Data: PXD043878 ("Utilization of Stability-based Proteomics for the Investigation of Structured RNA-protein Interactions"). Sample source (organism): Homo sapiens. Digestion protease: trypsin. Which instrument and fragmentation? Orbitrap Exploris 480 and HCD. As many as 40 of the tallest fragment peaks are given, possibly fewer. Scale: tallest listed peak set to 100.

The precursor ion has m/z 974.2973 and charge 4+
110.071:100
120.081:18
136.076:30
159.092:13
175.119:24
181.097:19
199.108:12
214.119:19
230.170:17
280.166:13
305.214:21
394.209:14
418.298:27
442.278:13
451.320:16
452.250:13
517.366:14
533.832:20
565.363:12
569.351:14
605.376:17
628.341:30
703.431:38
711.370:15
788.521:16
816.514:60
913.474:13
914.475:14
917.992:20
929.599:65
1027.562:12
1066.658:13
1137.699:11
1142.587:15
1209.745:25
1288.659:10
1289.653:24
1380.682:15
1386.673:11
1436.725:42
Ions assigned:
ion	m/z
immonium H	110.071
immonium Y	136.076
immonium W	159.092
internal-VN	214.119
cleaved tag	305.214
b1	418.298
y1	451.320
b2	517.366
b7++	533.832
y2	565.363
b8++	569.351
y5++	605.376
b4	703.431
a5	788.521
b5	816.514
b15++	917.992
b6	929.599
b7	1066.658
b8	1137.699
y5	1209.745
Proposed peptide: (tmtpro)-LVEGILHAPDAGWGNLVYVVNYPK(tmtpro)DNK(tmtpro)
Reliability: probable
Precursor mass error: -1.5 ppm
Explained intensity: 61%
Bond coverage: 11 of 26
Source protein: TAR DNA-binding protein 43 (TARDBP, Q13148)
Location: 56-82
Taxon: Homo sapiens